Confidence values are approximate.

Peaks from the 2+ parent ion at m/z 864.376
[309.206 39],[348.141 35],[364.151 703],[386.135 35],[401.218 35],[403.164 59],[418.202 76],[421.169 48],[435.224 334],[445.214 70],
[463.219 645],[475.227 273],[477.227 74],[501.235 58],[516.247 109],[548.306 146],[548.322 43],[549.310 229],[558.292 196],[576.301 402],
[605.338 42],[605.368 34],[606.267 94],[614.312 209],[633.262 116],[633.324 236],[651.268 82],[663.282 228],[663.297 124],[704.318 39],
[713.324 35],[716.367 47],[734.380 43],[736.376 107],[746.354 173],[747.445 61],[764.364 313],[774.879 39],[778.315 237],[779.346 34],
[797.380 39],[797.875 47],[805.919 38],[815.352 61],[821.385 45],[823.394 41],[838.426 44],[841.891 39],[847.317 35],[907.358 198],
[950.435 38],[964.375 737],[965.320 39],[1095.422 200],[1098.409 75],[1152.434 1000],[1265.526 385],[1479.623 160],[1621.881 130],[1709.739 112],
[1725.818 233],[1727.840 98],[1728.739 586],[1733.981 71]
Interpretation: TFDVLGMGEDGMGEGGR 80% / TFDVLGMGEDGMGGGER 5%
Different peptides fit this precursor.
Precursor neutral mass: 1726.737 Da
Peak annotations for the leading candidate: 1152.43 is y12, 964.38 is y10, 364.15 is b3, 463.22 is b4, 576.30 is b5, 1265.53 is y13, 435.22 is a4, 764.36 is b7, 475.23 is y5, 778.32 is y8, 633.32 is b6, 663.28 is y7, 1095.42 is y11, 907.36 is y9, 558.29 is b5-H2O, 746.35 is b7-H2O, 1479.62 is y15, 548.31 is a5, 633.26 is y13²⁺, 606.27 is y6, 418.20 is y4, 821.39 is b8, 950.44 is b9

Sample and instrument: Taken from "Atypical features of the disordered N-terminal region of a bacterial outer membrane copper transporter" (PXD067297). The sample was sourced from Caulobacter vibrioides NA1000. The proteins were cleaved with trypsin. The instrument in this experiment was timsTOF Pro.